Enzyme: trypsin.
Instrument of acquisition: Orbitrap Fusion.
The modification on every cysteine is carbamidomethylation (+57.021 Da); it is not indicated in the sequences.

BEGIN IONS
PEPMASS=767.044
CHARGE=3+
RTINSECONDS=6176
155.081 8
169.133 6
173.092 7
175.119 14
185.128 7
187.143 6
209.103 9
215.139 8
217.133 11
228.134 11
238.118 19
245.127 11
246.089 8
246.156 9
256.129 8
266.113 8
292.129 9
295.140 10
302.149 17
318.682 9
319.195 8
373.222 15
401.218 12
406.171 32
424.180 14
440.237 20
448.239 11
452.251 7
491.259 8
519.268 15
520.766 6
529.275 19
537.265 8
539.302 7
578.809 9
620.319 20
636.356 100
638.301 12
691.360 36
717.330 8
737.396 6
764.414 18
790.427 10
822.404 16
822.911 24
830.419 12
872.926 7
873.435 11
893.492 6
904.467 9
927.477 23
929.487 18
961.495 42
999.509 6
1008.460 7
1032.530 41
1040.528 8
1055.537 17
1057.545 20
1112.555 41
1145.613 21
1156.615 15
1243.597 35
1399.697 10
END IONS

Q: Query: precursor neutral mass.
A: A neutral mass of 2298.110 Da follows from (m/z − 1.00728) × 3.

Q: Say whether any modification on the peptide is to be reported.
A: No modifications to list.

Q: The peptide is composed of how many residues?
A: The peptide has 23 residues.

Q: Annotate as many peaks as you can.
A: 175.119 [y1], 246.156 [y2], 440.237 [y4], 539.302 [y5], 636.356 [y6], 318.682 [y6(2+)], 764.414 [y7], 927.477 [y8], 1055.537 [y10], 1112.555 [y11], 1243.597 [y12], 1399.697 [y14], 822.404 [y16(2+)], 872.926 [y17(2+)], 999.509 [y20-H2O(2+)], 266.113 [b3-H2O], 424.180 [b5-H2O], 537.265 [b6-H2O], 256.129 [a3], 246.089 [internal MGG], 292.129 [internal GAY], 302.149 [internal PFG], 401.218 [internal PFGV], 822.911 [y16(2+) 13C], 873.435 [y17(2+) 13C]

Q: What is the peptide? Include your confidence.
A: EGPGTLTPFGVMGGAYQPVGHAR
Est. probability: 0.99
Probably mixed in: IKQQSNMVQVIAGNVATAEATK [z=3] - 319.195 [y3], 448.239 [y4], 691.360 [y7], 790.427 [y8], 830.419 [b7], 904.467 [y9], 929.487 [b8], 961.495 [y10], 1032.530 [y11], 1057.545 [b9], 1145.613 [y12], 1156.615 [b10]